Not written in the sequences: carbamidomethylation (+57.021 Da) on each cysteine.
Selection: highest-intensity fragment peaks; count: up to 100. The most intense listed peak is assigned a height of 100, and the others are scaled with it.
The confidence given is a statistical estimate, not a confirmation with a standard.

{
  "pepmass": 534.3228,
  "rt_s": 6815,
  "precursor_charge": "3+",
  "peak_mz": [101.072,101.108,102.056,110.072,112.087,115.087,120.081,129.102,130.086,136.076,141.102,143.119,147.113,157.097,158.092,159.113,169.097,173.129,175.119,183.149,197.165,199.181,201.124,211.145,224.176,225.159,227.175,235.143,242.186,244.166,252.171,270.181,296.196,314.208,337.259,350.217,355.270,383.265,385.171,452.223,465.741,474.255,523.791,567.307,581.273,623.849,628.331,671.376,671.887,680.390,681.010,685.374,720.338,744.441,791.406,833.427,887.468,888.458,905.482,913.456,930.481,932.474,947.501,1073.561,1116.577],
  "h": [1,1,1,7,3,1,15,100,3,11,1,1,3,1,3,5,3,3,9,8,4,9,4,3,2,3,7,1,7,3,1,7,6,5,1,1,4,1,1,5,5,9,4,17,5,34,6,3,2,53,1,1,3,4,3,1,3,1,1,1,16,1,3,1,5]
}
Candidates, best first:
- LKLLSVPLREGYGR | 0.99
PTMs: none
Formula: C73H125N21O19
Explained intensity: 58%
Organism: Homo sapiens
Order not shown by the fragments: P7-R9, G11-G13
Peak annotations:
- 101.108: immonium K
- 102.056: immonium E
- 112.087: immonium R-NH3
- 136.076: immonium Y
- 158.092: y1-NH3
- 173.129: int LS-CO
- 175.119: y1
- 183.149: int PL-CO
- 199.181: int LL-CO
- 201.124: int LS
- 211.145: int PL
- 224.176: b2-H2O
- 225.159: b2-NH3
- 227.175: int LL
- 242.186: b2
- 296.196: int LLS-H2O
- 314.208: int LLS
- 337.259: b3-H2O
- 355.270: b3
- 452.223: y4
- 465.741: y8-NH3²⁺
- 474.255: y8²⁺
- 523.791: y9²⁺
- 567.307: y10²⁺
- 581.273: y5
- 623.849: y11²⁺
- 680.390: y12²⁺
- 720.338: y6-NH3
- 744.441: y13²⁺
- 833.427: y7-NH3
- 930.481: y8-NH3
- 947.501: y8
- 1116.577: y10-NH3

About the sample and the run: Taxon: Homo sapiens. The sample: material: peripheral blood mononuclear cells; treatment: inflammatory stimulation; extract: cytoplasmic protein fraction; method: Q Exactive, shotgun LC-MS/MS. Enzyme: trypsin. Fragmentation used: HCD.